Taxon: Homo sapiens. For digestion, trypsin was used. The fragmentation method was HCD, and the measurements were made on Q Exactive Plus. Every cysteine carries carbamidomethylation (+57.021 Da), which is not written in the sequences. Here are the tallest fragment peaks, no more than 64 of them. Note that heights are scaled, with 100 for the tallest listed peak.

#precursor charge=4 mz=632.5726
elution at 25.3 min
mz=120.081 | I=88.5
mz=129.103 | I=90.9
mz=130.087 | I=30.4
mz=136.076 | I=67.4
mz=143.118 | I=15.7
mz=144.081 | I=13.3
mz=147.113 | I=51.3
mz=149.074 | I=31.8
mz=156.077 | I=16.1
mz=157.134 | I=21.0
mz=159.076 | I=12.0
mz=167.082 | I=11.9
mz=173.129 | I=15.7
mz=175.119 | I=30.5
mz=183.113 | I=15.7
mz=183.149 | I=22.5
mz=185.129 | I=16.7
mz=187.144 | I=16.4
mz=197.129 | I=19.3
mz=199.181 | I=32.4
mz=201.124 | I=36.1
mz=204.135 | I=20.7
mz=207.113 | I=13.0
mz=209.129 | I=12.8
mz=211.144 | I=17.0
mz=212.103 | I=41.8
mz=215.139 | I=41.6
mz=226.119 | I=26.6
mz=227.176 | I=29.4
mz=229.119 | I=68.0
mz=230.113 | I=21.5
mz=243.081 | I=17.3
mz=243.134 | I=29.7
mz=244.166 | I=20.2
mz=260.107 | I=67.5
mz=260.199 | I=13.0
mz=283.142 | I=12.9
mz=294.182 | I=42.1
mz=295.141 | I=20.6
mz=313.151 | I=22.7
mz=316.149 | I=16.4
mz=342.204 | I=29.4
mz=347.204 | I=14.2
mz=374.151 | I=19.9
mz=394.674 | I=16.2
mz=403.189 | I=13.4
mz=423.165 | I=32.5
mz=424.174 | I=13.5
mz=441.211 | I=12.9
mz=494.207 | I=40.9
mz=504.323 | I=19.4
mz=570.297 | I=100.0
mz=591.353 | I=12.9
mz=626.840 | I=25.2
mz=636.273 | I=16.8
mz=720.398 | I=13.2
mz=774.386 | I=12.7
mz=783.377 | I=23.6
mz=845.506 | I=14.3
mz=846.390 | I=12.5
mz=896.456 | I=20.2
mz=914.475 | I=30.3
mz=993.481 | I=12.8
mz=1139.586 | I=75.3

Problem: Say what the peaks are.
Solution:
ion	m/z
y1+ +K	147.113
y2+ +F	294.182
y3++ +I	204.135
y4+ +P	504.323
y5+ +S	591.353
y6+ +E	720.398
y8+ +GH	914.475
y10+ +PQ	1139.586
y10++	570.297
y11++ +L	626.840
b2+ +MQ	260.107
b4+ +YA	494.207
y1-H2O+	129.103
y1-NH3+	130.087
y8-H2O+	896.456
b2-NH3+	243.081
internal LP-CO	183.149
internal IL-CO	199.181
internal VE-CO	201.124
internal LP	211.144
internal PN	212.103
internal EI-CO	215.139
internal PQ	226.119
internal IL	227.176
internal VE	229.119
internal TQ	230.113
internal EI	243.134
internal APN	283.142
internal PNT-H2O	295.141
internal PNT	313.151
internal VEI	342.204
internal PNTQ	441.211
internal PQGHES	636.273
imm(F)	120.081
imm(Y)	136.076

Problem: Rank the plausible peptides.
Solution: MQYAPNTQVEILPQGHESPIFK
Confidence: confident

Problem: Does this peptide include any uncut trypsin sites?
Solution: Count: 0.

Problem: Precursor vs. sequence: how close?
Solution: Referenced to the computed m/z of 632.5717, the error is +1.4 ppm.